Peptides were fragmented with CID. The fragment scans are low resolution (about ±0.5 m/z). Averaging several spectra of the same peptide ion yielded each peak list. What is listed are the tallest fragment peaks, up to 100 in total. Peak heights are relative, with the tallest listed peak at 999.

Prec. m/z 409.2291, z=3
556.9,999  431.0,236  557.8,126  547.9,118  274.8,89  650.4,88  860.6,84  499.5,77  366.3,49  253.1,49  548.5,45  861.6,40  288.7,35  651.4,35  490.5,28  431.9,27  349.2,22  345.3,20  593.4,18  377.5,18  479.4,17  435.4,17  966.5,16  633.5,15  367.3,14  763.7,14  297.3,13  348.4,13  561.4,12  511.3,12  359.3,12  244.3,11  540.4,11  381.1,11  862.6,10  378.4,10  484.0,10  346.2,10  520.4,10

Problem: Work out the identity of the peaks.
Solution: y5 650.4, y7 +PL 860.6, y7^2+ 431.0, y8^2+ +H 499.5, y9^2+ +D 556.9, b3 +IDH 366.3, b5^2+ +PL 288.7, b8 +GWF 966.5, y8-18^2+ 490.5, y9-18^2+ 547.9, b3-17 349.2, b3 isotope 367.3, y5 isotope 651.4, y7 isotope 861.6

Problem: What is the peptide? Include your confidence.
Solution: IDHPLGWFLK
How sure: 99%
Competing matches: none

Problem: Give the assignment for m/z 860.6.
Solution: Ion y7 is the peak at m/z 860.6: the last 7 residues (PLGWFLK), charge 1+.